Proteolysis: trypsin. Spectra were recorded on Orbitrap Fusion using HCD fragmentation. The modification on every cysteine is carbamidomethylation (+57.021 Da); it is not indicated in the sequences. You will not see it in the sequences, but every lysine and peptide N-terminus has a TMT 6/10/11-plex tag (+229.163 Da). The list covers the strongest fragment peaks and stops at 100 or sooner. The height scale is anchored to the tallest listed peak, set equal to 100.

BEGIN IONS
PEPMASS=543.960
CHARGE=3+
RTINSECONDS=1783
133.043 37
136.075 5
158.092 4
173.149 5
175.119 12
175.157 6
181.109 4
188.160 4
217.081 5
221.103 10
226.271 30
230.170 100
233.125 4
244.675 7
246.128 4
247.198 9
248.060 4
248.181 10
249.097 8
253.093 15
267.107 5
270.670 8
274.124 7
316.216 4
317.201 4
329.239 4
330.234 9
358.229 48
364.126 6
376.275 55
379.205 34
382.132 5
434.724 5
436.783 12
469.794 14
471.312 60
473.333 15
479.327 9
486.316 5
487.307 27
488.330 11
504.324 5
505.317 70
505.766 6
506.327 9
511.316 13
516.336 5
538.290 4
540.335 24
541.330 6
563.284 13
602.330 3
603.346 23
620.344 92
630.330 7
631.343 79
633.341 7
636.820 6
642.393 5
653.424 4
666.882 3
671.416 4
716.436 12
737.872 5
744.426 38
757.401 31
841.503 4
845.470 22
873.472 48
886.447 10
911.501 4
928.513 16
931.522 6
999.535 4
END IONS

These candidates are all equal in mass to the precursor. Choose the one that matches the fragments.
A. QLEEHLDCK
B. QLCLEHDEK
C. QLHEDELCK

B, which is QLCLEHDEK. Ion types: b and y; matched: 4 for A, 15 for B and 4 for C.

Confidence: near certain
Peak labels:
  376.28 y1 +K
  505.32 y2 +E
  620.34 y3 +D
  757.40 y4 +H
  379.21 y4^2
  886.45 y5 +E
  999.54 y6 +L
  636.82 y8^2 +LC
  358.23 b1 +Q
  471.31 b2 +L
  631.34 b3 +C
  744.43 b4 +L
  873.47 b5 +E
  505.77 b6^2 +H
  563.28 b7^2 +D
  487.31 y2-H2O
  602.33 y3-H2O
  434.72 y5-H2O^2
  330.23 a1
  603.35 a3
  716.44 a4
  845.47 a5
  246.13 int LC-CO
  249.10 int EH-H2O
  253.09 int HD
  267.11 int EH
  274.12 int LC
  364.13 int EHD-H2O
  382.13 int EHD
  133.04 imm(C(cam))
  230.17 tag ion